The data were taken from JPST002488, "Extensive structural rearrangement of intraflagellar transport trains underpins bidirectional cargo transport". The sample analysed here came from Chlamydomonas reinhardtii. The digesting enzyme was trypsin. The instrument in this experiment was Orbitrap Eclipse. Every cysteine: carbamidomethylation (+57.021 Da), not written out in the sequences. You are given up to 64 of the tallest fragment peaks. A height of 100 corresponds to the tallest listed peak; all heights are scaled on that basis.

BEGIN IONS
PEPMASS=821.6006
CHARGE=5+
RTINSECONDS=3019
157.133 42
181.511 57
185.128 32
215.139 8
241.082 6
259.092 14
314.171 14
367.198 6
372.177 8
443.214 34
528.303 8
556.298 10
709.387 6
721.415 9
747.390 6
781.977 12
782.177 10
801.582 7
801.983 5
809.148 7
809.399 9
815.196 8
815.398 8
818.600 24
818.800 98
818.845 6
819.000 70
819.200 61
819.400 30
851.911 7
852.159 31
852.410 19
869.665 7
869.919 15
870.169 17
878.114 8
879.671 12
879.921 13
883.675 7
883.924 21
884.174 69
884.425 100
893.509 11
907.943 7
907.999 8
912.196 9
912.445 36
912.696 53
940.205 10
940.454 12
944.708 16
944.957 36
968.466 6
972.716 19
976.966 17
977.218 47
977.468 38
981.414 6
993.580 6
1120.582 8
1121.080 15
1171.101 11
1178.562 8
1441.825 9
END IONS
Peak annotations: 157.133 = a(2) | 185.128 = b(2) | 314.171 = b(3) | 367.198 = y(3) | 443.214 = b(4) | 528.303 = a(5) | 556.298 = b(5) | 709.387 = y(6) | 893.509 = y(8)
Candidate peptides:
1. ALEEIGAGDQGHMFGYATDETPELMPLTHVLATQLGYK (0.60)
2. something else (0.40)
Precursor neutral mass: 4102.967 Da